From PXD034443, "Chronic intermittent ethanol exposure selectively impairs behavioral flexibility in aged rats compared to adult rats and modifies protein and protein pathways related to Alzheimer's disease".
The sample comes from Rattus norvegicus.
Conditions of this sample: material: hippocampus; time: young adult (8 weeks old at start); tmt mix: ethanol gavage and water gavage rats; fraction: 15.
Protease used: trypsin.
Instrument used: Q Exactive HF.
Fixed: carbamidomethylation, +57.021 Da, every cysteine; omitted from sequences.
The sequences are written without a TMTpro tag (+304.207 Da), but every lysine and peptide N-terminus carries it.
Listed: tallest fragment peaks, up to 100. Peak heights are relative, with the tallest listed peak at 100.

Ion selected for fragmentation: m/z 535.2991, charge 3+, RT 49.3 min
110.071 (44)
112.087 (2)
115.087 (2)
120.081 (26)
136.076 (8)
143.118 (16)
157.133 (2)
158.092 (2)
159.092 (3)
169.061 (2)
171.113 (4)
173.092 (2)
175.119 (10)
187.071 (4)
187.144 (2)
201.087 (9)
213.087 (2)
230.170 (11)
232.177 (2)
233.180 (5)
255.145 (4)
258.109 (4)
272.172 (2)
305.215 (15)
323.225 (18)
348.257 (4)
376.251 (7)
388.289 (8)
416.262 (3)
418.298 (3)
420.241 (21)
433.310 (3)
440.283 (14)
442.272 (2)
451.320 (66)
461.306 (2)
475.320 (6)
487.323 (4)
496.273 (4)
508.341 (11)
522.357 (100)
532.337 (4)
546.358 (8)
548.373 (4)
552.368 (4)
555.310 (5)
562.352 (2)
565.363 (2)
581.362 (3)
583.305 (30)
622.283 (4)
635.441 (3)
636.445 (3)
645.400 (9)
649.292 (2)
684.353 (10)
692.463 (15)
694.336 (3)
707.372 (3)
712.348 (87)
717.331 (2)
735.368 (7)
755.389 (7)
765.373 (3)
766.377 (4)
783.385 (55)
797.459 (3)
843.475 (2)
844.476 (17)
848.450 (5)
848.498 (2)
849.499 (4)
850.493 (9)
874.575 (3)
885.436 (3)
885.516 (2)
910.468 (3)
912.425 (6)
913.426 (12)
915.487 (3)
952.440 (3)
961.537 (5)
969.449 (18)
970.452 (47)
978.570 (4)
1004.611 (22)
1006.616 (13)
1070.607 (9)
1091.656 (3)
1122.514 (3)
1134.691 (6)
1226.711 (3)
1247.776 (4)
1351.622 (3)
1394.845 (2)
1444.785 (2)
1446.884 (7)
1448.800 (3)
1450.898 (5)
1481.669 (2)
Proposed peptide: DYEAEGIAK (prob. 0.99)
Precursor error: +0.3 ppm | Explained intensity: 51% | Cleavages seen: 8 of 8 | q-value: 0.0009 | Source protein: Methylcrotonoyl-CoA carboxylase beta chain, mitochondrial (Mccc2, Q5XIT9) | Residues: 412-420 | Taxon: Rattus norvegicus | Order not shown by the fragments: none
What each peak is:
136.076 Y immonium
143.118 GI-CO internal
169.061 EG-H2O internal
171.113 GI internal
173.092 EA-CO internal
187.071 EG internal
201.087 EA internal
258.109 AEG internal
305.215 tag ion
420.241 b1
433.310 y1-H2O
451.320 y1
522.357 y2
555.310 a2
583.305 b2
635.441 y3
684.353 a3
692.463 y4
694.336 b3-H2O
712.348 b3
755.389 a4
765.373 b4-H2O
783.385 b4
912.425 b5
969.449 b6